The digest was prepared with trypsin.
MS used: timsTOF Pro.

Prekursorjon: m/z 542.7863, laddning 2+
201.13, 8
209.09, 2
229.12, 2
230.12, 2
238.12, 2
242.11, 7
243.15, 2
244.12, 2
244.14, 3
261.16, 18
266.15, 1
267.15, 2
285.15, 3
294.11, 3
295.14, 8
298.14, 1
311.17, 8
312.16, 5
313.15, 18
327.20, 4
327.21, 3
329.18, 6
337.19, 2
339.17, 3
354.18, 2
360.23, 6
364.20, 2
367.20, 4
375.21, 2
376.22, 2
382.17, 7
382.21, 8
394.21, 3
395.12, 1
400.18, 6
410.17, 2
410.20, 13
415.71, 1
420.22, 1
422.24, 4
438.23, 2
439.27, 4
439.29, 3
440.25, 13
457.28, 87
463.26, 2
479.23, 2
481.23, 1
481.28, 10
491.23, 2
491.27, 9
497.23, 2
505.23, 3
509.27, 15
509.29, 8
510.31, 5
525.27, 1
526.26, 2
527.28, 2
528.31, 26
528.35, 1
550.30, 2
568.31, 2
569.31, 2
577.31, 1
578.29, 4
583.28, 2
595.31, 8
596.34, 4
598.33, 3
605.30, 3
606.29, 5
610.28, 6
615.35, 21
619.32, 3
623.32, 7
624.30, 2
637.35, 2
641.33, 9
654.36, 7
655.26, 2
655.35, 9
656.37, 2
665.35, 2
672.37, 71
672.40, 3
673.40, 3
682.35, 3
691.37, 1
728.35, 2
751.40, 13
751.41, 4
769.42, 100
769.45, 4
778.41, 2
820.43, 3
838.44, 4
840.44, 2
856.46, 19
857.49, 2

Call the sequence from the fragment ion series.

Precursor (2+) at m/z 542.7863: neutral mass 1083.558 Da.

y series, read from the C-terminus, starting from water plus a proton (19.018):
y2 261.16: +242.14 = maybe E + L/I, or K + N; order not shown
y3 360.23: +99.07 = V
y4 457.28: +97.05 = P
y5 528.31: +71.03 = A
y6 615.35: +87.04 = S
y7 672.37: +57.02 = G
y8 769.42: +97.05 = P
y9 856.46: +87.04 = S
Subtract the last y ion from the whole peptide (MH+): 228.11 = maybe D + L/I, or E + V, or M + P, or N + N; order not shown

Reading, N- to C-terminus: {228.11}SPGSAPV{242.14} (unresolved stretches are given as masses).

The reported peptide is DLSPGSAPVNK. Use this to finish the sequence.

The gap of 228.11 is DL, calculated 228.111.
The gap of 242.14 is NK, calculated 242.138.
Total: 1083.556 Da calculated, 1083.558 Da from the precursor.

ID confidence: 99%
Assigned peaks: y2 at 261.16, y3 at 360.23, y4 at 457.28, y5 at 528.31, y6 at 615.35, y7 at 672.37, y8 at 769.42, y9 at 856.46, b2 at 229.12, y2-H2O at 243.15, y4-H2O at 439.27, y4-NH3 at 440.25, y7-H2O at 654.36, y8-H2O at 751.41, y9-H2O at 838.44, b7-H2O at 610.28, a2 at 201.13, int. SPG at 242.11, int. PVN at 311.17, int. PGSA at 313.15, int. APVN at 382.21, int. PGSAP at 410.20, int. PGSAPV at 509.27